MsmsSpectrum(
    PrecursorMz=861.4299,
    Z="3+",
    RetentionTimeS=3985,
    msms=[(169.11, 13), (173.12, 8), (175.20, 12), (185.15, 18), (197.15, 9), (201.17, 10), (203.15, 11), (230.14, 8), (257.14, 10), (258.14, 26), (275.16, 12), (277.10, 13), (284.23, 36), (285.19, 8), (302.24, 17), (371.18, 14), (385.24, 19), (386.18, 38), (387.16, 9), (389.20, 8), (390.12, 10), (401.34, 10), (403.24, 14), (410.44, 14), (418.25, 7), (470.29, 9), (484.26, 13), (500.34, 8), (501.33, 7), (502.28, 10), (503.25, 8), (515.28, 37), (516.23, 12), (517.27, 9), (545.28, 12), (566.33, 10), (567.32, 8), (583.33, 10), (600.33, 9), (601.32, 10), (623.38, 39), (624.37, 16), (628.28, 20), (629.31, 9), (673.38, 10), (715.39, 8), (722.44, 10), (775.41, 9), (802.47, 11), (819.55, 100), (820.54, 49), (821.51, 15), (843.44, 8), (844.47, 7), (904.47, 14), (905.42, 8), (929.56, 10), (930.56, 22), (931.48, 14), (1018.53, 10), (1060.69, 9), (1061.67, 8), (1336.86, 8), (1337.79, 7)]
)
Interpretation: TTVVSMPC(cam)QELFELQPVGYQQK
Estimated confidence: 99%
Molecular formula: C114H180N28O36S2
Calculated mass: 2581.2556 Da
Precursor mass error: +4.7 ppm
Share of listed intensity explained: 54%
Bonds covered: 11 of 21
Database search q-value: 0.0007
Protein match: Transketolase (Tb08.11J15.550, Q57YL8)
Residues: 573-594
Protein's organism: Trypanosoma brucei
Measured neutral mass: 2581.268 Da
Residues whose order the peaks leave open: S5-L11, F12-E13, L14-Q15, Q21-K22
Peak annotations:
819.55 y7
820.54 y7 isotope
623.38 y5
386.18 y3-NH3
930.56 y8-NH3
385.24 y3-H2O
185.15 b2-H2O
302.24 b3
624.37 y5 isotope
410.44 y7^2
403.24 y3
931.48 y8-NH3 isotope
275.16 y2
175.20 a2
802.47 y7-NH3
203.15 b2
601.32 b6-H2O
401.34 b4
722.44 y6
257.14 y2-H2O
566.33 y4
929.56 y8-H2O
387.16 y3-NH3 isotope
1060.69 y9
470.29 b5-H2O
1336.86 y11
1337.79 y11 isotope

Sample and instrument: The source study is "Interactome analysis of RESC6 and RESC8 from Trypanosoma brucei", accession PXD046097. Sample: Trypanosoma brucei. The study asks how the organizer protein RESC14 shapes protein interactions within the RNA editing substrate binding complex in Trypanosoma brucei mitochondria. RESC6 and RESC8 were TurboID-tagged in a RESC14 RNAi background, biotinylated mitochondrial proteins were pulled down with streptavidin, and the parental 29-13 cells served as the negative control. Conditions of this sample: strain: procyclic form 29-13; material: mitochondrial extract; extract: streptavidin pulldown of biotinylated proteins; genotype: parental (no TurboID). The enzyme used for digestion was trypsin. Fragmentation was carried out by HCD, with Orbitrap Fusion Lumos as the instrument. Fragments were measured at unit resolution, so match them within 0.5 m/z.